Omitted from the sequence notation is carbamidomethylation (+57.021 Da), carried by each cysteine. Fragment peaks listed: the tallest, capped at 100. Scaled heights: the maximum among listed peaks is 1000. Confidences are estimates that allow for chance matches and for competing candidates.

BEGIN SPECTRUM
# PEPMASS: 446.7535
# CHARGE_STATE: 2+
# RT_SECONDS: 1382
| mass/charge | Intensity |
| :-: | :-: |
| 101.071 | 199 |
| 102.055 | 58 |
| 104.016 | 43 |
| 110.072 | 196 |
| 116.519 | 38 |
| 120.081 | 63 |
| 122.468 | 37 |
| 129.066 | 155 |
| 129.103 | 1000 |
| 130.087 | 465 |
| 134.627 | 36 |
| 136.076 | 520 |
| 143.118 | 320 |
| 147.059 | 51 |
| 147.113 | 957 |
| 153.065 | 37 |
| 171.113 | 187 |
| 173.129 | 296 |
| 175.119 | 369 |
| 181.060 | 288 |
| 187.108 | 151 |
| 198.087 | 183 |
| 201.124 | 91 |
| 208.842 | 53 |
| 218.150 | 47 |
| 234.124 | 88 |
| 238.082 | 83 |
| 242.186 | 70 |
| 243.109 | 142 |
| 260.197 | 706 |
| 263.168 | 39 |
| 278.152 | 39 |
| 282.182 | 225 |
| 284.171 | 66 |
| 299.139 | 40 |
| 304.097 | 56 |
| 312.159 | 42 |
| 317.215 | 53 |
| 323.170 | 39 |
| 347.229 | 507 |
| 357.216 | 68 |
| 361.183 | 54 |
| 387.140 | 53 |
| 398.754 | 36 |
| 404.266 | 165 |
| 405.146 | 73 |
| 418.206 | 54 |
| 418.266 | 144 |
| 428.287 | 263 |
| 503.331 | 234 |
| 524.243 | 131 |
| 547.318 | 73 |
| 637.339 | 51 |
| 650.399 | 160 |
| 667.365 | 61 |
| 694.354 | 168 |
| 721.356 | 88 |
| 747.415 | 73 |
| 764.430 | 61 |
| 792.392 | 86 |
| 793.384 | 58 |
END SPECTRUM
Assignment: GANFVTRK (confident, 99%)
Modified residues: none; Intensity explained: 35%; Cleavages seen: 5 of 7; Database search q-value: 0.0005; Protein: GDP-mannose 4,6 dehydratase (GMDS, O60547); Position in protein: 215-222; Species: Homo sapiens; Neutral mass: 891.492 Da; Order taken from the database: G1-A2, T6-R7
Annotation: 101.07 [a2] | 120.08 [imm(F)] | 129.07 [b2] | 129.10 [y1-H2O] | 130.09 [y1-NH3] | 147.11 [y1] | 243.11 [b3] | 404.27 [y3] | 503.33 [y4] | 650.40 [y5] | 747.42 [y6-NH3]

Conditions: The sample material stems from Homo sapiens. Recorded for this sample: run type: fraction series; material: kidney cortex biopsy, pooled; fraction: gel slice 15. The proteins underwent trypsin digestion. MS used: Q Exactive HF.